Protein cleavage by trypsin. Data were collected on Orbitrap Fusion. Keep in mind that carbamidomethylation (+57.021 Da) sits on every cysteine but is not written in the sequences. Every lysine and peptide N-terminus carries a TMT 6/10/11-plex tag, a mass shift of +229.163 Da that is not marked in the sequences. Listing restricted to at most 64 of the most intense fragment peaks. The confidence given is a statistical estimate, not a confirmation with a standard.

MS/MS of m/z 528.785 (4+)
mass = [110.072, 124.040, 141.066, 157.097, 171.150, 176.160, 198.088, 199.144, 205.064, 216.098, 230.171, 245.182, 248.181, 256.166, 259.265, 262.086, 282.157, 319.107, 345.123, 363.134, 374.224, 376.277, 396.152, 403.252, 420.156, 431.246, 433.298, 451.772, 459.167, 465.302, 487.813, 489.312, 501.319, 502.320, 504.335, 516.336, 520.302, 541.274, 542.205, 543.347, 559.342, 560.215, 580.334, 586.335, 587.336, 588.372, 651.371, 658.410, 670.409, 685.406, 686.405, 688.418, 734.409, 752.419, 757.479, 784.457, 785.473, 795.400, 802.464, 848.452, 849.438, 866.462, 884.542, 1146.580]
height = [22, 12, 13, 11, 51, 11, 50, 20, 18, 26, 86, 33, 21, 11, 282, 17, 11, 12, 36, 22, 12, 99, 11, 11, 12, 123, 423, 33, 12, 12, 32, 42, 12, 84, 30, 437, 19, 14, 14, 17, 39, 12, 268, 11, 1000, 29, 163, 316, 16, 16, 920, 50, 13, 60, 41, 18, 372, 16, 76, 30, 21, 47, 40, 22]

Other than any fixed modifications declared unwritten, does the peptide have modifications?
Yes. Modification(s): oxidation on M12 and oxidation on M16.

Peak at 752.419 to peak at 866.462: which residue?
Measured gap 114.043 versus residue mass 114.043: a match to asparagine (N).

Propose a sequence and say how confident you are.
GSGVGVVVGTGM(ox)NTAM(ox)GK, 0.99

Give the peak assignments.
376.28	y1
433.30	y2
580.33	y3
651.37	y4
752.42	y5
866.46	y6
374.22	b2
431.25	b3
587.34	b5
686.41	b6
785.47	b7
884.54	b8
516.34	y3-CH4SO
282.16	y3-NH3++
688.42	y5-CH4SO
734.41	y5-H2O
802.46	y6-CH4SO
848.45	y6-H2O
849.44	y6-NH3
403.25	a3
559.34	a5
658.41	a6
757.48	a7
157.10	int. GV
171.15	int. VV-CO
198.09	int. NT-H2O
199.14	int. VV
205.06	int. GM(ox)
216.10	int. NT
256.17	int. VGV
262.09	int. M(ox)N
319.11	int. GM(ox)N
345.12	int. M(ox)NT-H2O
363.13	int. M(ox)NT
420.16	int. TGM(ox)N
230.17	intact tag

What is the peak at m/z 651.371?
The ion at m/z 651.371 is y4, corresponding to the last 4 residues (AMGK), charge 1+.

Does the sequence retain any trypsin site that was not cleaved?
Count: 0.

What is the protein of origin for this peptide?
Calcium-transporting ATPase (yloB, O34431), residues 202 to 219.